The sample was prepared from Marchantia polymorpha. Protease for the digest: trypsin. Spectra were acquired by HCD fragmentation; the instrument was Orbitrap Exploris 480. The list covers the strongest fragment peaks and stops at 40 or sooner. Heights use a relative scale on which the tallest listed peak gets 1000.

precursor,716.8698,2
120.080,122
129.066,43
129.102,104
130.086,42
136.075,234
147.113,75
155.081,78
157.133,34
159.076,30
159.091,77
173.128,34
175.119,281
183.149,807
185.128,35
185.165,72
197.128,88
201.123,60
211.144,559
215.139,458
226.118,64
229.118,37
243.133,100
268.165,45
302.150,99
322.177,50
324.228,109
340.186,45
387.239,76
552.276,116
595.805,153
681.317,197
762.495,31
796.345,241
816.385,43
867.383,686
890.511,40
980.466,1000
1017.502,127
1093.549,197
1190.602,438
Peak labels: {"y(1) +R": 175.119, "y(4) +YVD": 552.276, "y(5) +E": 681.317, "y(6) +D": 796.345, "y(7) +A": 867.383, "y(8) +I": 980.466, "y(9) +I": 1093.549, "y(10) +P": 1190.602, "y(10)++": 595.805, "b(2) +EI": 243.133, "b(3) +P": 340.186, "b(3)-H2O": 322.177, "a(2)": 215.139, "int(IA-CO)": 157.133, "int(IP-CO)": 183.149, "int(IA)": 185.128, "int(IP)": 211.144, "int(IPI)": 324.228, "Y immonium": 136.075}
Candidate peptides:
1. EIPIIADEYVDR - 99%
Formula: C64H101N15O22 | Calculated monoisotopic mass: 1431.7246 Da | Intensity explained: 81% | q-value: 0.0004 | Protein: valine--tRNA ligase (AXG93_723s1110, A0A176VBH3) | Protein positions: 370-381 | Species: Marchantia polymorpha | Neutral mass: 1431.725 Da | Residues whose order the peaks leave open: E1-I2, Y9-D11